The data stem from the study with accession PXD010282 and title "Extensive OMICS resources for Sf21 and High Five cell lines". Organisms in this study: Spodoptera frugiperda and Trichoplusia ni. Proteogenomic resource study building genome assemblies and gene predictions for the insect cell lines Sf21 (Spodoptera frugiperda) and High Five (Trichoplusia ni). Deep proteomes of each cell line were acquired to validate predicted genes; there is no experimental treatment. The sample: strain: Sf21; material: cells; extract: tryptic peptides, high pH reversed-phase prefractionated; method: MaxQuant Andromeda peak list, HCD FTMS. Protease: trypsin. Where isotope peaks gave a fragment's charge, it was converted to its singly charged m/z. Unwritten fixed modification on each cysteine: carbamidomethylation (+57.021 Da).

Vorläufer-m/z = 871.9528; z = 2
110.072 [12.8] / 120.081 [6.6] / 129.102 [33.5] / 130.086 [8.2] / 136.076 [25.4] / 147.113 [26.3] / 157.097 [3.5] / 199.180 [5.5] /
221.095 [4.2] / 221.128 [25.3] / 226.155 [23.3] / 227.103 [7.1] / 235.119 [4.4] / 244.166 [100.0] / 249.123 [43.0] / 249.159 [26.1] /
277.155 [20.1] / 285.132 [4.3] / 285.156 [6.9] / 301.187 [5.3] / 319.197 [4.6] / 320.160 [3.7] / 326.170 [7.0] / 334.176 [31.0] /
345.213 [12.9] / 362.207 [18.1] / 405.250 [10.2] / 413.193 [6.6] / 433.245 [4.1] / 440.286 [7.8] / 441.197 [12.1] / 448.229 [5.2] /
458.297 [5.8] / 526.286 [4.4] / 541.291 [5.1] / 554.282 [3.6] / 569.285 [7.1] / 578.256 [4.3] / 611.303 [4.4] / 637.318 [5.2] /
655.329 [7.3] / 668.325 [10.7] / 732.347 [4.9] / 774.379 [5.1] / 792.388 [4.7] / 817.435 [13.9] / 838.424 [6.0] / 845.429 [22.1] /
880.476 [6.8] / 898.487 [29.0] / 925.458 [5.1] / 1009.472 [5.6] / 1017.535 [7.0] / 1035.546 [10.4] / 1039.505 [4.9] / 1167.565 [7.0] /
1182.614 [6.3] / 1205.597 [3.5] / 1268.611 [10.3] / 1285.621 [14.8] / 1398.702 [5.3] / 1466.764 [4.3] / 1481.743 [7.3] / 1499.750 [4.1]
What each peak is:
immonium H	110.072
immonium F	120.081
y1-H2O	129.102
y1-NH3	130.086
immonium Y	136.076
y1	147.113
internal GV	157.097
y2-H2O	226.155
internal PE	227.103
internal HP	235.119
y2	244.166
a2	249.159
b2	277.155
internal FH	285.132
internal GVQ	285.156
internal YGV	320.160
internal PEV	326.170
b3	334.176
y3	345.213
a4	405.250
internal QFH	413.193
b4	433.245
y4-H2O	440.286
internal PEVD	441.197
y4	458.297
internal PEVDL	554.282
internal PEVDLT	655.329
a7	817.435
b7	845.429
y8-H2O	880.476
y8	898.487
b8-NH3	925.458
y9-H2O	1017.535
y9	1035.546
y10	1182.614
b11	1285.621
b12	1398.702
y13	1466.764
b13-H2O	1481.743
b13	1499.750
Possible peptides:
1. LYGVQFHPEVDLTPK | 90%
Modified residues: none | Chemical formula: C82H123N19O23 | Monoisotopic mass: 1741.9039 Da | Precursor mass error: -7.4 ppm | Intensity explained: 73% | Bonds covered: 10 of 14 | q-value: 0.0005 | Order taken from the database: L1-Y2, P8-D11